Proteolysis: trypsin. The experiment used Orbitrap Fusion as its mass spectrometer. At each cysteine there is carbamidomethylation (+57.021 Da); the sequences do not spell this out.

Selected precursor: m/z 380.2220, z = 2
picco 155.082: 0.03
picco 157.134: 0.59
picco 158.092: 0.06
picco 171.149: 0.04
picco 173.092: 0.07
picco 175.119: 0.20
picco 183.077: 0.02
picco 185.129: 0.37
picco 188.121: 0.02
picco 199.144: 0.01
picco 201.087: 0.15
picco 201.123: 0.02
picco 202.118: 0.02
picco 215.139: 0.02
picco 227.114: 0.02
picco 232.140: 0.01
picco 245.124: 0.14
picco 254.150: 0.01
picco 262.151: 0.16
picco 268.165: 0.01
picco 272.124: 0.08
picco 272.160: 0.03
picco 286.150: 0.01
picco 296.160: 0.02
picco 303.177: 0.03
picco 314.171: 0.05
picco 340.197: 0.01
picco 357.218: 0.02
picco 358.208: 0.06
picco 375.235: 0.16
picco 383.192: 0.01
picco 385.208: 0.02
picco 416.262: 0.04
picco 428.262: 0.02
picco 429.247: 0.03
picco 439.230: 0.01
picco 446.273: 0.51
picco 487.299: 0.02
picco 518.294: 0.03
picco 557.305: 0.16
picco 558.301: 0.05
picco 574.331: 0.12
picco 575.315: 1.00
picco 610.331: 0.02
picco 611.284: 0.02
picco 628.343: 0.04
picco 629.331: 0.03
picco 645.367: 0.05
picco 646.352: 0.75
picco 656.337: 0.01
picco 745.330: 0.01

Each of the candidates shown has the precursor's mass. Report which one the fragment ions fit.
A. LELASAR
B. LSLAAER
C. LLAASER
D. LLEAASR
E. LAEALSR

Candidate E, LAEALSR. Matches among the b and y ions: 2 for A, 3 for B, 2 for C, 3 for D and 9 for E.

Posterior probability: 99%
What each peak is: 157.134 = a(2)+, 158.092 = y(1)-NH3+, 173.092 = internal-AE-CO, 175.119 = y(1)+, 183.077 = internal-AE-H2O, 185.129 = b(2)+, 201.087 = internal-AE, 201.123 = internal-LS, 245.124 = y(2)-NH3+, 254.150 = internal-ALS-H2O, 262.151 = y(2)+, 272.124 = internal-AEA, 272.160 = internal-ALS, 296.160 = b(3)-H2O+, 314.171 = b(3)+, 358.208 = y(3)-NH3+, 375.235 = y(3)+, 385.208 = b(4)+, 428.262 = y(4)-H2O+, 429.247 = y(4)-NH3+, 446.273 = y(4)+, 557.305 = y(5)-H2O+, 575.315 = y(5)+, 628.343 = y(6)-H2O+, 629.331 = y(6)-NH3+, 646.352 = y(6)+